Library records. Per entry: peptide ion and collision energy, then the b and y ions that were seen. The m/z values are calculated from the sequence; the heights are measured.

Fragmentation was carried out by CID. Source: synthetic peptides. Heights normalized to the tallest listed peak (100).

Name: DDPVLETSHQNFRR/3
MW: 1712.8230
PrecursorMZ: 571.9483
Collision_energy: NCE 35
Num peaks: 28
166.11 1 y2++
175.12 1 y1
231.06 5 b2
328.11 5 b3
331.22 1 y2
360.70 1 y5++
427.18 6 b4
429.23 2 y6++
472.74 5 y7++
478.29 6 y3
523.27 14 y8++
540.27 11 b5
587.79 32 y9++
592.33 1 y4
618.78 1 b11++
644.33 73 y10++
669.31 4 b6
692.31 1 b12++
693.87 24 y11++
720.39 1 y5
742.39 100 y12++
770.36 2 b7
770.36 2 b13++
799.91 2 y13++
857.39 1 b8
857.45 1 y6
944.48 1 y7
994.45 1 b9

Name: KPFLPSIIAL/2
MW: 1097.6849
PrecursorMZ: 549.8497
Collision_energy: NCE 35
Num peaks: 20
203.14 9 y2
226.15 1 b2
292.18 1 b5++
316.22 7 y3
373.22 5 b3
392.24 2 b7++
429.31 1 y4
448.78 8 b8++
484.30 100 b9++
486.31 24 b4
516.34 1 y5
583.36 1 b5
613.39 16 y6
670.39 2 b6
726.48 6 y7
783.48 17 b7
873.54 1 y8
896.56 25 b8
967.60 9 b9
970.60 1 y9

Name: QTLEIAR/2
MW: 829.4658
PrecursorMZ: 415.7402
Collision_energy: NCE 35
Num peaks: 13
175.12 10 y1
230.11 7 b2
246.16 100 y2
301.19 13 y5++
343.20 1 b3
351.71 1 y6++
359.24 73 y3
472.24 1 b4
488.28 32 y4
585.32 1 b5
601.37 19 y5
656.36 1 b6
702.41 1 y6

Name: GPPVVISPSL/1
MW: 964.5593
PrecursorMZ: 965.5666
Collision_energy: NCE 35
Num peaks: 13
316.19 6 y3
351.20 6 b4
403.22 5 y4
450.27 26 b5
516.30 4 y5
563.36 62 b6
615.37 10 y6
650.39 100 b7
714.44 1 y7
747.44 5 b8
811.49 5 y8
834.47 17 b9
908.55 1 y9

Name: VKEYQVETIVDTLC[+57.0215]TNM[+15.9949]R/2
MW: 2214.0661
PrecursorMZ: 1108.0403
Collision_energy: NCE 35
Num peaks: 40
322.15 1 y2
357.21 5 b3
436.20 2 y3
520.28 7 b4
537.24 9 y4
563.26 1 y9++
595.33 1 b10++
648.34 11 b5
670.32 1 y11++
697.28 30 y5
703.36 2 b12++
747.40 30 b6
784.38 1 y13++
810.36 16 y6
848.41 14 y14++
876.45 26 b7
890.45 3 b15++
911.41 79 y7
929.94 2 y15++
947.47 1 b16++
977.49 21 b8
994.46 3 y16++
1026.43 86 y8
1058.51 14 y17++
1090.58 100 b9
1125.50 85 y9
1189.65 48 b10
1238.59 38 y10
1304.67 70 b11
1339.63 60 y11
1405.72 24 b12
1468.68 70 y12
1518.81 19 b13
1567.75 32 y13
1678.84 12 b14
1695.80 12 y14
1779.88 3 b15
1858.87 10 y15
1893.93 2 b16
1987.91 5 y16

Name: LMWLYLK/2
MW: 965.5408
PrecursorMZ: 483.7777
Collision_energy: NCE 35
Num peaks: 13
147.11 1 y1
245.13 17 b2
260.20 1 y2
361.72 2 y5++
423.26 5 y3
427.24 2 y6++
431.21 3 b3
536.34 6 y4
544.30 3 b4
707.36 1 b5
722.42 100 y5
820.44 3 b6
853.46 6 y6